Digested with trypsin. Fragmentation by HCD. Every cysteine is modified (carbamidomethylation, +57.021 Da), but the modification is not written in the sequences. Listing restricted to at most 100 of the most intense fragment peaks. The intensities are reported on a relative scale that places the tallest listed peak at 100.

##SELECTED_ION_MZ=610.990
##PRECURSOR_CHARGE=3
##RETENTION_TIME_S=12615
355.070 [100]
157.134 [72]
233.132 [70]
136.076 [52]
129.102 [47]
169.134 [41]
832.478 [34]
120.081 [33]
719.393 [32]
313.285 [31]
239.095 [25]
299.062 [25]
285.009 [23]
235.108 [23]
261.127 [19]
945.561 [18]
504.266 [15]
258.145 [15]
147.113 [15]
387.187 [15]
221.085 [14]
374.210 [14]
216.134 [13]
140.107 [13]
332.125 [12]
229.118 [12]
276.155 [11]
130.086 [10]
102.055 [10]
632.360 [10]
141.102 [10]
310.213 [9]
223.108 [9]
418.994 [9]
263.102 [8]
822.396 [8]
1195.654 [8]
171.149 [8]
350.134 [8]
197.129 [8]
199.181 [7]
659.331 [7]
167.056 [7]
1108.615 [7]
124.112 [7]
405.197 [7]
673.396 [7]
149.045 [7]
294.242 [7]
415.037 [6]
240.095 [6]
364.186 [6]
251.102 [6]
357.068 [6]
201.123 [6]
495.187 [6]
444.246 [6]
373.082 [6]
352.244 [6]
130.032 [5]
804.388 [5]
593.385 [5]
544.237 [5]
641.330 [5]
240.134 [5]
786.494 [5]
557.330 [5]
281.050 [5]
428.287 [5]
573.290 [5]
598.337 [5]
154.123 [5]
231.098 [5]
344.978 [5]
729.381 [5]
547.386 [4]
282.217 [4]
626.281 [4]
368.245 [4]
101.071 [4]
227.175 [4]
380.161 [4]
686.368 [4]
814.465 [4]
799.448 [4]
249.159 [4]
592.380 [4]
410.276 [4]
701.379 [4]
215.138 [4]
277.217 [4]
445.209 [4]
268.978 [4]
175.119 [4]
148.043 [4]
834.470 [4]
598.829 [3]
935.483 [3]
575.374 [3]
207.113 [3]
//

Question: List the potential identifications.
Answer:
#1 M[Oxidation]LIDFSYLLSKVEEK, probability 99%

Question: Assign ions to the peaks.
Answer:
| m/z | ion |
|---|---|
| 102.055 | imm E |
| 120.081 | imm F |
| 129.102 | y1-H2O |
| 130.086 | y1-NH3 |
| 136.076 | imm Y |
| 147.113 | y1 |
| 197.129 | b2-CH4SO |
| 233.132 | a2 |
| 258.145 | y2-H2O |
| 261.127 | b2 |
| 276.155 | y2 |
| 310.213 | b3-CH4SO |
| 332.125 | internal-DFS-H2O |
| 350.134 | internal-DFS |
| 364.186 | internal-SYL |
| 374.210 | b3 |
| 387.187 | y3-H2O |
| 405.197 | y3 |
| 428.287 | internal-LSKV |
| 444.246 | internal-SKVE |
| 504.266 | y4 |
| 598.337 | y10 2+ |
| 632.360 | y5 |
| 701.379 | y6-H2O |
| 719.393 | y6 |
| 729.381 | y12 2+ |
| 814.465 | y7-H2O |
| 832.478 | y7 |
| 935.483 | b8-CH4SO |
| 945.561 | y8 |
| 1108.615 | y9 |
| 1195.654 | y10 |

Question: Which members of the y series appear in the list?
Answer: y1, y2, y3, y4, y5, y6, y7, y8, y9, y10 and y12.

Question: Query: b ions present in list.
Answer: b2 and b3.

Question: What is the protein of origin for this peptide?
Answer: Histone acetyltransferase KAT7 (KAT7, O95251), residues 489 to 503.